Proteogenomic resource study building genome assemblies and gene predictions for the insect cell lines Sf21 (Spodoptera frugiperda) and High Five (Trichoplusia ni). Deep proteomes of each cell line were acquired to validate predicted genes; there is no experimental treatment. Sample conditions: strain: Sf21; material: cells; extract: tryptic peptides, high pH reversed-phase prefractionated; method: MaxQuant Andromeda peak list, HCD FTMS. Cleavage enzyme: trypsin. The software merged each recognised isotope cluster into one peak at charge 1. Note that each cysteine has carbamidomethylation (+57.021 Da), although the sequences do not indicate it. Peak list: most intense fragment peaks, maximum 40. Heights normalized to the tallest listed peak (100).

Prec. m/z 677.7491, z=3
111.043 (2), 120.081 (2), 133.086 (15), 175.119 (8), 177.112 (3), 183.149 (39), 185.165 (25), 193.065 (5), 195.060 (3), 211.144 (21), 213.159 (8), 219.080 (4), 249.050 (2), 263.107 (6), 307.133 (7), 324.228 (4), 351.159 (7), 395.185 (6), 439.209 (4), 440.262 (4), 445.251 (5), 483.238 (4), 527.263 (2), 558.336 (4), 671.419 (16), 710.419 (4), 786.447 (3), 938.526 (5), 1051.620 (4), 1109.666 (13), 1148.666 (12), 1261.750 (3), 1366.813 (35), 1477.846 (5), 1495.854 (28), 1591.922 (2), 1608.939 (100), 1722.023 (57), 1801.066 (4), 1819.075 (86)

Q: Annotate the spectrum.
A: 175.12 [y1], 183.15 [internal LP-CO], 185.17 [a2], 211.14 [internal LP], 213.16 [b2], 324.23 [internal LPL], 445.25 [y4], 558.34 [y5], 671.42 [y6], 710.42 [internal PLLETR], 786.45 [y7], 1109.67 [y10], 1366.81 [y12], 1477.85 [y13-H2O], 1495.85 [y13], 1591.92 [y14-NH3], 1608.94 [y14], 1722.02 [y15], 1801.07 [y16-H2O], 1819.08 [y16]

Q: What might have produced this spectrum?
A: {"VLPLLETRPLLDLLQAAR": "near certain, 99%"}

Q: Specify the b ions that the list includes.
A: b2.

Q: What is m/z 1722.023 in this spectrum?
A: m/z 1722.023, ion y15, the last 15 residues (LLETRPLLDLLQAAR), charge 1+.

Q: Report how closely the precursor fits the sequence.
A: From the calculated m/z, 677.7490, an error of +0.1 ppm follows.

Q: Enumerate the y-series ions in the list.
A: y1, y4, y5, y6, y7, y10, y12, y13, y14, y15 and y16.